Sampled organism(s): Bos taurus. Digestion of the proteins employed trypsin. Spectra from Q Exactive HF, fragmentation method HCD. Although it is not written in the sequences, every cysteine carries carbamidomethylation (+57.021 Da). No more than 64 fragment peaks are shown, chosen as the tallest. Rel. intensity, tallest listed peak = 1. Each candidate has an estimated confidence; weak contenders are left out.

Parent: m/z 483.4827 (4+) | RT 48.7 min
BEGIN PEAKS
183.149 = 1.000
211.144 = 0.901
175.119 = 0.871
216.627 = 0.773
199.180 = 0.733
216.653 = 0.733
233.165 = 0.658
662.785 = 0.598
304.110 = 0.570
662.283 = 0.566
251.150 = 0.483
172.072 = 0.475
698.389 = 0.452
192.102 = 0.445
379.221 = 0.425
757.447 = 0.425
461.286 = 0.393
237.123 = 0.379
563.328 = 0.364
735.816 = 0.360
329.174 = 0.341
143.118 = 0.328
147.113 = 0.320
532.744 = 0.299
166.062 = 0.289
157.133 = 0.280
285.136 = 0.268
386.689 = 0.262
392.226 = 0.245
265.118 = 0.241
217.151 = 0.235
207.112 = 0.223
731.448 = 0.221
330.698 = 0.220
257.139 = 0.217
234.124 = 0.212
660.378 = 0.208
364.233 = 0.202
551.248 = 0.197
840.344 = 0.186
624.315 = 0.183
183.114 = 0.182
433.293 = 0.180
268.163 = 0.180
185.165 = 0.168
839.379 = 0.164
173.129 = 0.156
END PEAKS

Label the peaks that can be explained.
y1: 175.119
y4^2: 329.174
y5^2: 386.689
y7^2: 532.744
y10^2: 662.283
y11^2: 735.816
b2: 211.144
b4: 461.286
a2: 183.149
a4: 433.293
internal LIH: 364.233
y10^2 isotope: 662.785

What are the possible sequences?
PLIHFGSDYEDRYYR, probability 0.99

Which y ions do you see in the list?
y1, y4, y5, y7, y10 and y11.

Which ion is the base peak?
You are looking at a2 at m/z 183.149, which corresponds to the first 2 residues (PL), charge 1+, minus CO.

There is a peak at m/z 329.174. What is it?
That peak, m/z 329.174, is y4^2: the last 4 residues (RYYR), charge 2+.

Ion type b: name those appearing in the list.
b2 and b4.